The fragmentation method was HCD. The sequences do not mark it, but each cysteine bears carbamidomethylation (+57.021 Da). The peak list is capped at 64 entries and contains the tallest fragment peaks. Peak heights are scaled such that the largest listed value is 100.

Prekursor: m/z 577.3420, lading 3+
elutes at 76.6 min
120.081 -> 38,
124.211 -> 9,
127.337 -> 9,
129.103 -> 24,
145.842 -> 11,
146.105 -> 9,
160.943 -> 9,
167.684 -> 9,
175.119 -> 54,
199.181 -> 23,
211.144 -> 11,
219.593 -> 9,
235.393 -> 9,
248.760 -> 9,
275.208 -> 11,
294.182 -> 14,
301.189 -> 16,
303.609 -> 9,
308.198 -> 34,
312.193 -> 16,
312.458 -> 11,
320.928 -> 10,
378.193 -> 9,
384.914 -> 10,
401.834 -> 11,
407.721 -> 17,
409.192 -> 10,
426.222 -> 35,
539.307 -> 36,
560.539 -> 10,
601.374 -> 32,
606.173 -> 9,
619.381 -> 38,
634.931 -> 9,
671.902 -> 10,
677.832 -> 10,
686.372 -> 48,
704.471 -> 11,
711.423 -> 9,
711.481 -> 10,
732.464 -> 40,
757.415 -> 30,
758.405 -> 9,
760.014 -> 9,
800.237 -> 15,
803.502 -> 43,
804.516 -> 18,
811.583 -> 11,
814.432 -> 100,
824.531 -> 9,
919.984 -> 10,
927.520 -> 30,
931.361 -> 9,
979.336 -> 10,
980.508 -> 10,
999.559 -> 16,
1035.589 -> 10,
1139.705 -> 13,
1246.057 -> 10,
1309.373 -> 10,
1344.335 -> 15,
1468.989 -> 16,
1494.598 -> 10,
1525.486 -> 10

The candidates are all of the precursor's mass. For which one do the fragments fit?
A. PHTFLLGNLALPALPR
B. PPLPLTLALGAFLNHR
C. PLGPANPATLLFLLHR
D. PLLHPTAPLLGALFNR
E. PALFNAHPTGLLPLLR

The answer is B.

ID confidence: almost certain
Annotation: 120.08 (immonium F), 175.12 (y1), 211.14 (internal-PL), 294.18 (internal-PLT-H2O), 308.20 (b3), 312.19 (internal-PLT), 407.72 (y7^2), 409.19 (y3-NH3), 426.22 (y3), 539.31 (y4), 601.37 (b6-H2O), 619.38 (b6), 686.37 (y5), 704.47 (a7), 732.46 (b7), 757.42 (y6), 803.50 (b8), 814.43 (y7), 927.52 (y8)